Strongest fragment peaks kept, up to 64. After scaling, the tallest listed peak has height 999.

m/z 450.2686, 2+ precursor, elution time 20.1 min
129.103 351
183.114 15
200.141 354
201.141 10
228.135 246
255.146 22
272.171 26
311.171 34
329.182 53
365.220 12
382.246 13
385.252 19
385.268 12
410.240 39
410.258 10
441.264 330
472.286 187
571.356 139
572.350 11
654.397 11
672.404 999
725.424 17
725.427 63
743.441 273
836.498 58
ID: INTVLSPR
How sure: 70%
Alternatives: INVTLSPR (confidence 5%)
Peak annotations, taking the likeliest candidate: 672.404 is y6, 200.141 is a2, 441.264 is precursor-18^2+, 228.135 is b2, 472.286 is y4, 571.356 is y5, 329.182 is b3, 410.240 is b4-18, 311.171 is b3-18, 272.171 is y2, 255.146 is y2-17, 725.424 is b7, 654.397 is y6-18

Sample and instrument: The material is from Opisthorchis viverrini. Recorded for this sample: material: extracellular vesicles pelleting at 15,000 g (microvesicles); extract: EV cargo (luminal) proteins. Cleavage enzyme: trypsin. The spectra were recorded on TripleTOF 6600.